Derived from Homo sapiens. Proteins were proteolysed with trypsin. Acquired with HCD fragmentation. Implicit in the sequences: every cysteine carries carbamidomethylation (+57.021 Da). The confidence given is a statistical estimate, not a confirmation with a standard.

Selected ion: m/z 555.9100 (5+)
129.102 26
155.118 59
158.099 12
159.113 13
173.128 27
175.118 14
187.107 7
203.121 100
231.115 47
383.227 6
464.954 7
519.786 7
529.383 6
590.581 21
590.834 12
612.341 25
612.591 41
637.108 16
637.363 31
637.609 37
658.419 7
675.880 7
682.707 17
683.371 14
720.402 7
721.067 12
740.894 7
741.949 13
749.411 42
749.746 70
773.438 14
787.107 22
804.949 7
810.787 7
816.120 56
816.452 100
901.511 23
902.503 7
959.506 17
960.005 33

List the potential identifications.
VMVSISLKFYKELQAHGADELLKR
Confidence in the match: high, 99%

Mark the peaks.
175.118 is y1; 203.121 is a2; 231.115 is b2; 519.786 is y9²⁺; 529.383 is y4; 658.419 is y5; 675.880 is y12²⁺; 682.707 is y17³⁺; 720.402 is y18³⁺; 749.411 is y19³⁺; 749.746 is y19³⁺ iso1; 773.438 is y6; 787.107 is y20³⁺; 816.120 is y21³⁺; 816.452 is y21³⁺ iso1; 901.511 is y8; 959.506 is y16²⁺; 960.005 is y16²⁺ iso1

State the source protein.
Actin-related protein 2/3 complex subunit 2 (ARPC2, O15144), residues 55 to 78.

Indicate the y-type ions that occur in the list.
y1, y4, y5, y6, y8, y9, y12, y16, y17, y18, y19, y20 and y21.

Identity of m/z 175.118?
That's y1 at m/z 175.118, in other words the last residue (R), charge 1+.

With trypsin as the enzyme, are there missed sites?
Total missed: 3 (after K8, K11 and K23).